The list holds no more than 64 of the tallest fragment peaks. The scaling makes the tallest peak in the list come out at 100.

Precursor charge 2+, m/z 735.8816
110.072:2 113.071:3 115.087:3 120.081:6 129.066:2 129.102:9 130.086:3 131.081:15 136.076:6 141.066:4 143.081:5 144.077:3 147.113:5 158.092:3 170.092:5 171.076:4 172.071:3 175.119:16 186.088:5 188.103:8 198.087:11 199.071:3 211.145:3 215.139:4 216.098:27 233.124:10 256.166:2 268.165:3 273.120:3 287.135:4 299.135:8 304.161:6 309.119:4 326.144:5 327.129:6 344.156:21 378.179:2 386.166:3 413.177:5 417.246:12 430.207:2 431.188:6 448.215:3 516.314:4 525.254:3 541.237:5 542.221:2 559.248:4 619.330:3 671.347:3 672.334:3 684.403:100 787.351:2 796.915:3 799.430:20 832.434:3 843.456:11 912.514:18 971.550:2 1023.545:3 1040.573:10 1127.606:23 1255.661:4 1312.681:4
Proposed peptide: (cam)-TGQSQLDPAVIER [80%]
Measured neutral mass: 1469.749 Da
Fragment matches: 175.119 y1, 304.161 y2, 417.246 y3, 516.314 y4, 684.403 y6, 799.430 y7, 912.514 y8, 1040.573 y9, 1127.606 y10, 1255.661 y11, 1312.681 y12, 216.098 b2, 344.156 b3, 431.188 b4, 559.248 b5, 672.334 b6, 787.351 b7, 158.092 y1-NH3, 287.135 y2-NH3, 1023.545 y9-NH3, 619.330 y11-H2O^2, 198.087 b2-H2O, 326.144 b3-H2O, 327.129 b3-NH3, 413.177 b4-H2O, 541.237 b5-H2O, 542.221 b5-NH3, 131.081 a1, 188.103 a2, 186.088 GQ internal, 268.165 PAV internal, 273.120 GQS internal

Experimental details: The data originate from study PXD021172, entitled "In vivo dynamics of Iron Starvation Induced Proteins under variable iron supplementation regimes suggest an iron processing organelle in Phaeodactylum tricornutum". The analysed material came from Phaeodactylum tricornutum. Experimental condition: material: cells. Protease: trypsin. Data acquired on Q Exactive Plus.